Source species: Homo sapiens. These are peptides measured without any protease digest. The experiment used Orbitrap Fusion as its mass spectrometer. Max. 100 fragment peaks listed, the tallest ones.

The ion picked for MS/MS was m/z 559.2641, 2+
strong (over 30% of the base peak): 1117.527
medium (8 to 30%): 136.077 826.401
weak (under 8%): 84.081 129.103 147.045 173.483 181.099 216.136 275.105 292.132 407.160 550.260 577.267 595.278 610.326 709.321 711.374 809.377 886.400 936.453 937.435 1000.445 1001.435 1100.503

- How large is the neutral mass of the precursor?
  The expression (m/z − 1.00728) × 2 evaluates to 1116.514 Da.

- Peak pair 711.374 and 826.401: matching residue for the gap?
  The residue matching the gap of 115.027 is aspartate (D), residue mass 115.027.

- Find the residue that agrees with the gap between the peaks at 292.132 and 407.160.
  The interval measures 115.028 and matches aspartate (D), residue mass 115.027.

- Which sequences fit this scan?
  YQDTSKYNV
Confidence: 0.99
Lower-ranked matches: none

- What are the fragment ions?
  K-17 immonium	84.081
Y immonium	136.077
b2-17	275.105
b2	292.132
b3	407.160
p-18^2	550.260
y5	610.326
y6	711.374
y7-17	809.377
y7	826.401
b7	886.400
y8-18	936.453
y8-17	937.435
b8	1000.445
p	1117.527

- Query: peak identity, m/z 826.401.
  m/z 826.401 corresponds to y7, i.e. the last 7 residues (DTSKYNV), charge 1+.

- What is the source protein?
  Survival of motor neuron-related-splicing factor 30 (SMNDC1, O75940), residues 224 to 232.